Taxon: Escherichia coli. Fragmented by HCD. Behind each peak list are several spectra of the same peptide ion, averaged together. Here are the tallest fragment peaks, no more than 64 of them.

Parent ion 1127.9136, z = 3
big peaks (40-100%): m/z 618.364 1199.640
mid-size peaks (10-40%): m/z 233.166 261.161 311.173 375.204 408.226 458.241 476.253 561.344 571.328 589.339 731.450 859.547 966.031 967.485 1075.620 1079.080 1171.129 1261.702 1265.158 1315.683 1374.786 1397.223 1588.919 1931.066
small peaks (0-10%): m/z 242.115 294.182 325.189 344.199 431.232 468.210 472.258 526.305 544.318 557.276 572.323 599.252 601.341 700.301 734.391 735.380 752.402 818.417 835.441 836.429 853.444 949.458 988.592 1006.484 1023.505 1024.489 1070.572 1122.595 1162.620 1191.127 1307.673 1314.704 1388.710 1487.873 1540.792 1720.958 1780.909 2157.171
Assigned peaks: 233.166 -> a_2, 242.115 -> int(GPS), 261.161 -> b_2, 294.182 -> y_2, 325.189 -> int(PLN), 375.204 -> b_3, 408.226 -> y_3, 458.241 -> b_4-H2O, 472.258 -> int(PLNF), 476.253 -> b_4, 557.276 -> int(PNMTI), 561.344 -> a_5, 571.328 -> b_5-H2O, 572.323 -> b_5-H2O+i, 589.339 -> b_5, 601.341 -> y_5-NH3, 618.364 -> y_5, 731.450 -> y_6, 734.391 -> b_6-H2O, 735.380 -> b_6-NH3, 752.402 -> b_6, 835.441 -> b_7-H2O, 836.429 -> b_7-NH3, 853.444 -> b_7, 859.547 -> y_7, 966.031 -> y_16²⁺, 988.592 -> y_8, 1023.505 -> b_9-H2O, 1024.489 -> b_9-NH3, 1070.572 -> y_18-NH3²⁺, 1075.620 -> y_9, 1079.080 -> y_18²⁺, 1122.595 -> y_19²⁺, 1162.620 -> y_20-NH3²⁺, 1171.129 -> y_20²⁺, 1191.127 -> y_21-NH3²⁺, 1199.640 -> y_21²⁺, 1261.702 -> y_10, 1265.158 -> y_22²⁺, 1315.683 -> y_23²⁺, 1374.786 -> y_11, 1388.710 -> y_24-NH3²⁺, 1397.223 -> y_24²⁺, 1487.873 -> y_12, 1588.919 -> y_13, 1931.066 -> y_16, 2157.171 -> y_18
Assignment: FLNTLYTMGPSPEPNMTILWSEKLPLNFK - confident
Molecular formula: C158H241N35O43S2 | Bond coverage: 22 of 28 | Protein match: Formate acetyltransferase 1 (pflB, P09373) | Location: 357-385 | Protein's organism: Escherichia coli